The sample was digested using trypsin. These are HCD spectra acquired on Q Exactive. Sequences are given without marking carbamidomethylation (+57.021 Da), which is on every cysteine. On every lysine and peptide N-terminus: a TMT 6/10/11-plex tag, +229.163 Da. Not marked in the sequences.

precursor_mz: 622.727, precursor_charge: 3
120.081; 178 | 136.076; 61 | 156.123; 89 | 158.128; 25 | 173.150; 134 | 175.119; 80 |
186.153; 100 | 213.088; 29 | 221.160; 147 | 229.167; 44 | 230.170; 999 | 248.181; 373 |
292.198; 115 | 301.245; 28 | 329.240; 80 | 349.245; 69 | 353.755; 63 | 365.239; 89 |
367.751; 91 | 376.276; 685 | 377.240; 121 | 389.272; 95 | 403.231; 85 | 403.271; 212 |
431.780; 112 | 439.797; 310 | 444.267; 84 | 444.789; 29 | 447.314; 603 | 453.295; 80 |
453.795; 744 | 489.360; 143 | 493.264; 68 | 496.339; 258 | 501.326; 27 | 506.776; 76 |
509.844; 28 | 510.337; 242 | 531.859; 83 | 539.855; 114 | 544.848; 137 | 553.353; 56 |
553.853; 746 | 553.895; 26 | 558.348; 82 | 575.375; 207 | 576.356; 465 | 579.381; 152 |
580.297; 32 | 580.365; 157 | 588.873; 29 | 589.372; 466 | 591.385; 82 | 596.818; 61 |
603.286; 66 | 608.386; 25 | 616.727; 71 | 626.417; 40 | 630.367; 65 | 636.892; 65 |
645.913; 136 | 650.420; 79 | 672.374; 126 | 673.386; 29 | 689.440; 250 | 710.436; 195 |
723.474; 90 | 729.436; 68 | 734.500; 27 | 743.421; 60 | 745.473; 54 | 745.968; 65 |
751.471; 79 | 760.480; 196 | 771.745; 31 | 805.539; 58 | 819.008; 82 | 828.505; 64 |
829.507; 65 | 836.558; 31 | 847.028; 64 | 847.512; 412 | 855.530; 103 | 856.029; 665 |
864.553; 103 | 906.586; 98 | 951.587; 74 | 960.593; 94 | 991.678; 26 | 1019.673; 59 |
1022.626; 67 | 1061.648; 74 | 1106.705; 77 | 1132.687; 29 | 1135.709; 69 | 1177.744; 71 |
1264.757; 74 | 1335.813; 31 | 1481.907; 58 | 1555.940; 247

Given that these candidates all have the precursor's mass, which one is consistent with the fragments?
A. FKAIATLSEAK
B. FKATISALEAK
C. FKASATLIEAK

B = FKATISALEAK. Matched b and y ions per candidate: 13 for A, 25 for B and 16 for C.

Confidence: 99%
Peak labels:
immonium F 120.081
whole tag 230.170
a1 349.245
b2++ 367.751
y1 376.276
b1 377.240
b3++ 403.271
b4-H2O++ 444.789
y2 447.314
b4++ 453.795
b5-H2O++ 501.326
b5++ 510.337
b6-H2O++ 544.848
b6++ 553.853
y3-H2O 558.348
y3 576.356
b7-H2O++ 580.365
b7++ 589.372
p-H2O+++ 616.727
b8++ 645.913
y4 689.440
b9++ 710.436
b2 734.500
y10++ 745.473
y10++ 13C 745.968
y5 760.480
b3 805.539
y6-H2O 829.507
y6 847.512
b4 906.586
y7 960.593
a5 991.678
b5 1019.673
y8 1061.648
b6 1106.705
y9 1132.687
b7 1177.744